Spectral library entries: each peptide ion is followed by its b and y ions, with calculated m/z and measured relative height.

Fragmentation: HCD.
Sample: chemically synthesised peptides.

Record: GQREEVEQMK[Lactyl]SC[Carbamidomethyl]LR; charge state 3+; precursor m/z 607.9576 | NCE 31
175.12 = 999 [y_1]
186.09 = 776 [b_2]
288.20 = 338 [y_2]
300.64 = 26 [b_5²⁺]
350.17 = 47 [b_6²⁺]
414.70 = 83 [b_7²⁺]
448.23 = 62 [y_3]
471.23 = 251 [b_4]
478.73 = 102 [b_8²⁺]
497.74 = 139 [y_7²⁺]
562.27 = 157 [y_8²⁺]
600.27 = 638 [b_5]
644.30 = 30 [b_10²⁺]
687.82 = 20 [b_11²⁺]
699.34 = 652 [b_6]
735.38 = 19 [y_5]
740.84 = 141 [y_11²⁺]
828.38 = 791 [b_7]
866.42 = 9 [y_6]
956.44 = 349 [b_8]
1087.48 = 205 [b_9]
1123.52 = 33 [y_8]
1222.59 = 12 [y_9]

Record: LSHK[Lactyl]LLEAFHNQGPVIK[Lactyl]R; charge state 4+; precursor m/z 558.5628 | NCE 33
175.12 = 245 [y_1]
201.12 = 82 [b_2]
244.66 = 59 [y_3²⁺]
326.19 = 86 [b_5²⁺]
338.18 = 176 [b_3]
342.72 = 136 [y_5²⁺]
374.21 = 24 [y_9³⁺]
375.24 = 367 [y_2]
382.74 = 24 [b_6²⁺]
447.26 = 64 [b_7²⁺]
488.32 = 999 [y_3]
497.60 = 29 [b_12³⁺]
538.30 = 402 [b_4]
560.81 = 232 [y_9²⁺]
587.39 = 431 [y_4]
624.84 = 46 [b_10²⁺]
634.35 = 68 [y_10²⁺]
651.38 = 461 [b_5]
669.87 = 220 [y_11²⁺]
681.86 = 108 [b_11²⁺]
684.44 = 421 [y_5]
734.39 = 212 [y_12²⁺]
741.46 = 337 [y_6]
745.89 = 71 [b_12²⁺]
764.47 = 140 [b_6]
774.40 = 482 [b_13²⁺]
790.93 = 75 [y_13²⁺]
869.52 = 132 [y_7]
893.51 = 73 [b_7]
964.55 = 56 [b_8]
983.56 = 253 [y_8]
1111.61 = 66 [b_9]
1120.62 = 38 [y_9]

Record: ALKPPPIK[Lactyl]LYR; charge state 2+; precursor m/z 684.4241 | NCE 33
175.12 = 30 [y_1]
185.13 = 18 [b_2]
313.22 = 9 [b_3]
338.18 = 7 [y_2]
410.28 = 41 [b_4]
431.26 = 80 [y_6²⁺]
451.27 = 9 [y_3]
479.79 = 370 [y_7²⁺]
528.32 = 468 [y_8²⁺]
592.36 = 42 [y_9²⁺]
651.38 = 23 [y_4]
764.47 = 16 [y_5]
861.52 = 186 [y_6]
958.57 = 304 [y_7]
1055.62 = 999 [y_8]
1183.72 = 22 [y_9]

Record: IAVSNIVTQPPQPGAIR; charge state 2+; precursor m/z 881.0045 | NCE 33
175.12 = 84 [y_1]
185.13 = 98 [b_2]
284.20 = 41 [b_3]
288.20 = 21 [y_2]
359.24 = 10 [y_3]
371.23 = 20 [b_4]
418.24 = 16 [y_8²⁺]
485.27 = 103 [b_5]
513.31 = 141 [y_5]
582.33 = 13 [y_11²⁺]
598.36 = 77 [b_6]
697.42 = 24 [b_7]
738.43 = 59 [y_7]
835.48 = 999 [y_8]
963.54 = 129 [y_9]
1064.58 = 381 [y_10]
1163.65 = 394 [y_11]
1276.74 = 57 [y_12]
1390.78 = 53 [y_13]
1477.81 = 61 [y_14]

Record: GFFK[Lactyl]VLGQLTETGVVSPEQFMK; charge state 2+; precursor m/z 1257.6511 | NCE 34
147.11 = 159 [y_1]
205.10 = 128 [b_2]
278.15 = 139 [y_2]
352.17 = 274 [b_3]
425.22 = 290 [y_3]
552.28 = 528 [b_4]
553.28 = 404 [y_4]
651.35 = 189 [b_5]
779.38 = 999 [y_6]
866.41 = 721 [y_7]
965.48 = 421 [y_8]
1064.54 = 159 [y_9]
1121.57 = 194 [y_10]
1222.61 = 246 [y_11]
1452.70 = 246 [y_13]

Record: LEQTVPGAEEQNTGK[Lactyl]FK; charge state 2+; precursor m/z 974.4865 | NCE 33
147.11 = 45 [y_1]
243.13 = 159 [b_2]
294.18 = 31 [y_2]
371.19 = 167 [b_3]
472.24 = 94 [b_4]
494.30 = 17 [y_3]
551.32 = 40 [y_4]
571.31 = 52 [b_5]
652.37 = 56 [y_5]
689.34 = 99 [y_12²⁺]
766.41 = 76 [y_6]
894.47 = 45 [y_7]
1023.51 = 65 [y_8]
1152.55 = 54 [y_9]
1223.59 = 16 [y_10]
1280.61 = 55 [y_11]
1377.66 = 999 [y_12]
1476.73 = 30 [y_13]
1577.78 = 18 [y_14]

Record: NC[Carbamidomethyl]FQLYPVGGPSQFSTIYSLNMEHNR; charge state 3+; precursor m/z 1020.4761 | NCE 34
175.12 = 478 [y_1]
275.08 = 877 [b_2]
289.16 = 93 [y_2]
422.15 = 383 [b_3]
426.22 = 224 [y_3]
550.21 = 418 [b_4]
555.26 = 209 [y_4]
663.29 = 363 [b_5]
686.30 = 182 [y_5]
800.35 = 256 [y_6]
870.41 = 67 [y_14²⁺]
913.43 = 311 [y_7]
962.45 = 152 [y_16²⁺]
990.97 = 123 [y_17²⁺]
1000.46 = 613 [y_8]
1019.48 = 233 [y_18²⁺]
1117.54 = 921 [y_20²⁺]
1163.53 = 999 [y_9]
1199.07 = 341 [y_21²⁺]
1276.61 = 346 [y_10]
1377.66 = 308 [y_11]
1464.69 = 656 [y_12]
1611.76 = 487 [y_13]
1826.85 = 77 [y_15]

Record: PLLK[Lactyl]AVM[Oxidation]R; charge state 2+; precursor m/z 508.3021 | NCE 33
175.12 = 171 [y_1]
211.14 = 999 [b_2]
322.15 = 55 [y_2]
324.23 = 183 [b_3]
346.69 = 47 [y_5²⁺]
403.23 = 107 [y_6²⁺]
421.22 = 106 [y_3]
459.78 = 42 [y_7²⁺]
492.26 = 437 [y_4]
524.34 = 102 [b_4]
595.38 = 63 [b_5]
692.38 = 589 [y_5]
694.45 = 31 [b_6]
805.46 = 860 [y_6]
918.54 = 362 [y_7]

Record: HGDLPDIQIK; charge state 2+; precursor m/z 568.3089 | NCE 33
147.11 = 977 [y_1]
195.09 = 485 [b_2]
260.20 = 603 [y_2]
310.11 = 474 [b_3]
318.14 = 64 [b_6²⁺]
374.68 = 87 [b_7²⁺]
388.26 = 159 [y_3]
423.20 = 550 [b_4]
501.34 = 348 [y_4]
635.28 = 999 [b_6]
713.42 = 354 [y_6]
748.36 = 493 [b_7]
826.50 = 208 [y_7]
876.42 = 652 [b_8]
941.53 = 192 [y_8]
989.51 = 122 [b_9]
998.55 = 485 [y_9]

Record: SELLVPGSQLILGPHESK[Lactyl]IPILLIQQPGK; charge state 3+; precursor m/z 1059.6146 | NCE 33
147.11 = 27 [y_1]
204.13 = 38 [y_2]
217.08 = 446 [b_2]
301.19 = 330 [y_3]
330.17 = 999 [b_3]
429.25 = 97 [y_4]
443.25 = 361 [b_4]
542.32 = 79 [b_5]
553.85 = 11 [y_10²⁺]
557.30 = 91 [y_5]
670.39 = 89 [y_6]
783.47 = 55 [y_7]
896.56 = 63 [y_8]
964.05 = 16 [y_17²⁺]
1020.60 = 24 [y_18²⁺]
1077.14 = 21 [y_19²⁺]
1106.69 = 239 [y_10]
1133.68 = 14 [y_20²⁺]
1219.78 = 26 [y_11]
1241.23 = 9 [y_22²⁺]
1269.74 = 16 [y_23²⁺]
1310.77 = 19 [b_24²⁺]
1318.26 = 359 [y_24²⁺]
1367.80 = 22 [y_25²⁺]
1419.89 = 7 [y_12]
1424.34 = 10 [y_26²⁺]
1506.93 = 29 [y_13]
1635.97 = 16 [y_14]
1773.03 = 12 [y_15]
1870.08 = 35 [y_16]
1927.10 = 42 [y_17]

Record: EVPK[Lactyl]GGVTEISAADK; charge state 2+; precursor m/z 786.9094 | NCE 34
147.11 = 103 [y_1]
229.12 = 87 [b_2]
262.14 = 112 [y_2]
326.17 = 19 [b_3]
333.18 = 93 [y_3]
404.21 = 66 [y_4]
491.25 = 172 [y_5]
604.33 = 75 [y_6]
624.33 = 58 [y_12²⁺]
672.85 = 999 [y_13²⁺]
733.37 = 31 [y_7]
834.42 = 145 [y_8]
933.49 = 39 [y_9]
990.51 = 80 [y_10]
1047.53 = 529 [y_11]
1247.65 = 137 [y_12]
1344.70 = 180 [y_13]